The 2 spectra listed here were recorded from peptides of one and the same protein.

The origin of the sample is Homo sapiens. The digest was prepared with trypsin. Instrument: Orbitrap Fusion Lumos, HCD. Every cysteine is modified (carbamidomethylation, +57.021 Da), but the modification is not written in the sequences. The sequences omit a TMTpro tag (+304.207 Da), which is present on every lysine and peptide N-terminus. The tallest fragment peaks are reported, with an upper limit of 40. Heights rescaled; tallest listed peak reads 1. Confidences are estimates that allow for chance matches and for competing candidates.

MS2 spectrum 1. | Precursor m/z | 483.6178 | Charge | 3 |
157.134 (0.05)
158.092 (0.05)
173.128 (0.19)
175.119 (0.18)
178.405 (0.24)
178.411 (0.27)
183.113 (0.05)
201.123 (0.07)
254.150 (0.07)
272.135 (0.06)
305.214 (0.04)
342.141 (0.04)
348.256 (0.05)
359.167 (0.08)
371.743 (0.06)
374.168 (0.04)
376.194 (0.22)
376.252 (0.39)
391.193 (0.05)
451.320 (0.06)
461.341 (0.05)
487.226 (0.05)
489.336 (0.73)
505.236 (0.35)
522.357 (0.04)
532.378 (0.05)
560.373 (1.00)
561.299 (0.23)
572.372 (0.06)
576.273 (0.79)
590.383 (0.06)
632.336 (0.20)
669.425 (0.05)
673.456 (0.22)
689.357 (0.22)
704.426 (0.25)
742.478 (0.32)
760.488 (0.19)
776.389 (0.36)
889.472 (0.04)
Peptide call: AIALSLAESNR
Reliability: 0.99
Peak identities:
y1-17 158.092
internal LS-28 173.128
y1 175.119
internal LS-18 183.113
internal LS 201.123
y2-17 272.135
cleaved tag 305.214
a1 348.256
y3-17 359.167
y3 376.194
b1 376.252
a2 461.341
y4-18 487.226
b2 489.336
y4 505.236
a3 532.378
b3 560.373
y5 576.273
b4 673.456
y6 689.357
b5-18 742.478
b5 760.488
y7 776.389
y8 889.472

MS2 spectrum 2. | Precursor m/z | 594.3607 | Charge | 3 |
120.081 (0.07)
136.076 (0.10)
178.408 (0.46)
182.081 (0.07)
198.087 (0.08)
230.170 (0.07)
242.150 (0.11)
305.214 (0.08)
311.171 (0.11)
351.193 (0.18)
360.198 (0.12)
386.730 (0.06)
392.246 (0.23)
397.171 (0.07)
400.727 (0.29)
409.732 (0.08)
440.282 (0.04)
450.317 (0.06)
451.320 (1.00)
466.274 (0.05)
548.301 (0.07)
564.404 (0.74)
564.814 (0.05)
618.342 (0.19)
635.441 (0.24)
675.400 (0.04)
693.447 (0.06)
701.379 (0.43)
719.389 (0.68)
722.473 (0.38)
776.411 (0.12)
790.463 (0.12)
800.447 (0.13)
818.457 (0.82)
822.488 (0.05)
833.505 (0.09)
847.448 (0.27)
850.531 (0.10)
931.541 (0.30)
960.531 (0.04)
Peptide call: SPETVLQSAIK
Reliability: 0.99
Peak identities:
internal LQ 242.150
cleaved tag 305.214
b1 392.246
y1 451.320
y2 564.404
b3 618.342
y3 635.441
b4-18 701.379
b4 719.389
y4 722.473
a5 790.463
b5-18 800.447
b5 818.457
y5-17 833.505
y5 850.531
b6 931.541

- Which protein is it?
  Ubiquitin carboxyl-terminal hydrolase 25 (USP25, Q9UHP3).

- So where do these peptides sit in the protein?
  AIALSLAESNR (105-115), SPETVLQSAIK (772-782).

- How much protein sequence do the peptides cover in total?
  They cover 22 of 1055 residues (2%).